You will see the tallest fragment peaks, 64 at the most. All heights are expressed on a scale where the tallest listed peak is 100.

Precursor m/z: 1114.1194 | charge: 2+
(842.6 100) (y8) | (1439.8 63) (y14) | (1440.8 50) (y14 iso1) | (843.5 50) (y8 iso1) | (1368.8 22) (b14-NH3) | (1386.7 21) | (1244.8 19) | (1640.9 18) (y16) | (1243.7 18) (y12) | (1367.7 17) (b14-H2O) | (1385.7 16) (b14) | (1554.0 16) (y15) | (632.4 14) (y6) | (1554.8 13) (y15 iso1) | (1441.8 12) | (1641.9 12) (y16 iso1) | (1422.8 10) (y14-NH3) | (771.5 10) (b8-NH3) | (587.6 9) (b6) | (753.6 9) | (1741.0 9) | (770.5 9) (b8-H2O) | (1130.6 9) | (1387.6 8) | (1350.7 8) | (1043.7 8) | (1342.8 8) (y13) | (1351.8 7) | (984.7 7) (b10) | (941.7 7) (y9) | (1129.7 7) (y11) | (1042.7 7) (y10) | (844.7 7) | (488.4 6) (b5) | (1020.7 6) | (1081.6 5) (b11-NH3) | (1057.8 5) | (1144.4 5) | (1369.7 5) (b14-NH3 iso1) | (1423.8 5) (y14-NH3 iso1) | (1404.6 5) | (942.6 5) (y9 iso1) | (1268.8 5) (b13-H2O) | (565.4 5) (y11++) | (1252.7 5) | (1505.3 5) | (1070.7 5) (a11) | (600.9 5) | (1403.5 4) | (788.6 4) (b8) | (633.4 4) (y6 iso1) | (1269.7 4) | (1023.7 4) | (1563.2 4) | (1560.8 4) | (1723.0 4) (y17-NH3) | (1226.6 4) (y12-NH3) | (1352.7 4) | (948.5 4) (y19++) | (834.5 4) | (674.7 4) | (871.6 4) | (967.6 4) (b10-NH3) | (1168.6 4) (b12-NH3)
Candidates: {"AFIGVVSNPVNSTVPIAAETLK": "99%"}
Error: -0.8 ppm; Bond coverage: 12 of 21; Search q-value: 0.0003; From protein: Malate dehydrogenase (TCDM_04026, V5BHN5); Species: Trypanosoma cruzi; Residues whose order the peaks leave open: A1-I3, G4-V5, P15-I16, A17-K22

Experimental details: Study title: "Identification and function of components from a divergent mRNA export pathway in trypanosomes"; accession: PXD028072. Sampled organism(s): Trypanosoma cruzi Dm28c. Sample conditions: strain: Dm28c; treatment: pull-down bait TcSub2. Protein digestion was performed with trypsin. Recorded on LTQ Orbitrap XL ETD. The fragment scans are low resolution (about ±0.5 m/z).